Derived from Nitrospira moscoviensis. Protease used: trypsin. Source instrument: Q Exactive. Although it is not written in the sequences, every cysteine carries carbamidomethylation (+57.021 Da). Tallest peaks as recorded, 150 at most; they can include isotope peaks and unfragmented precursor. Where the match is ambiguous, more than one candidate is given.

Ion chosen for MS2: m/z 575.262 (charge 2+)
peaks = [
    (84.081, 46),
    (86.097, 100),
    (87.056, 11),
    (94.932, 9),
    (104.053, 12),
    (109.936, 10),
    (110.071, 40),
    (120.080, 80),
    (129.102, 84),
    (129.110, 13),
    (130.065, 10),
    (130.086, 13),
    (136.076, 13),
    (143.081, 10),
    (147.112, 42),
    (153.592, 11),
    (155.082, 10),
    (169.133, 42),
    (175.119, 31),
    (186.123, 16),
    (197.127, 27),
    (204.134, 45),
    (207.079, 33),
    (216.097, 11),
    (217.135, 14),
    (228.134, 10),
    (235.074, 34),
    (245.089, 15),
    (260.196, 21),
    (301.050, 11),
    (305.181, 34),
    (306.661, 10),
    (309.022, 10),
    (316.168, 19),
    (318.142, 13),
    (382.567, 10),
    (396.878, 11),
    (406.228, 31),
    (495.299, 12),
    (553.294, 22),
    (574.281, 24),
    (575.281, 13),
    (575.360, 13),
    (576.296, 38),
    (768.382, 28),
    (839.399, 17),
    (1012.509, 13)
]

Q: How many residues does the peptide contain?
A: It contains 10 residues.

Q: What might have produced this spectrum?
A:
- M(ox)SFTNFTTGK (very high)

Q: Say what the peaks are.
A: 84.081 (immonium K-17), 87.056 (immonium N), 104.053 (immonium M), 120.080 (immonium F), 129.102 (y1-18), 130.086 (y1-17), 147.112 (y1), 186.123 (y2-18), 204.134 (y2), 207.079 (a2), 235.074 (b2), 305.181 (y3), 318.142 (b3-64), 406.228 (y4), 553.294 (y5), 768.382 (y7)

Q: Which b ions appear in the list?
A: b2.